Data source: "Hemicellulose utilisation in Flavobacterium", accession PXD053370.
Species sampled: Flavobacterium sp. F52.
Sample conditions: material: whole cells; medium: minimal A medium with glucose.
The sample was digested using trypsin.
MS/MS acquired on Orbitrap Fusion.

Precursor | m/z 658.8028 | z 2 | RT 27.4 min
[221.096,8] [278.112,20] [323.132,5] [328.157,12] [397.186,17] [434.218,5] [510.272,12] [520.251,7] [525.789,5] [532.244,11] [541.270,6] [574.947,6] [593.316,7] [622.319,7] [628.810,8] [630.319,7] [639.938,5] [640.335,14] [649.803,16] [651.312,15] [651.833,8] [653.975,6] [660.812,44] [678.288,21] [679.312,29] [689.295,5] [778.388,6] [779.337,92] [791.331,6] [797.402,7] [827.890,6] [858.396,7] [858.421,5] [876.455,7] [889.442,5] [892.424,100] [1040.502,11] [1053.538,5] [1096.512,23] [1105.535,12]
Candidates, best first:
1. GYGFITDEETGK (99%)
PTMs: none
Elemental formula: C58H85N13O22
Calculated mass: 1315.5932 Da
Mass error: -1.6 ppm
Matched intensity: 49%
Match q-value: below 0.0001
Protein match: Cold shock protein CspA (cspV, A0A1G5BH31)
Position in protein: 14-25
Order not shown by the fragments: G1-Y2, D7-E8, E9-K12
Peaks accounted for:
m/z 221.096: b2
m/z 278.112: b3
m/z 434.218: y4
m/z 520.251: y9 2+
m/z 649.803: prec-H2O 2+
m/z 678.288: y6
m/z 779.337: y7
m/z 892.424: y8
m/z 1096.512: y10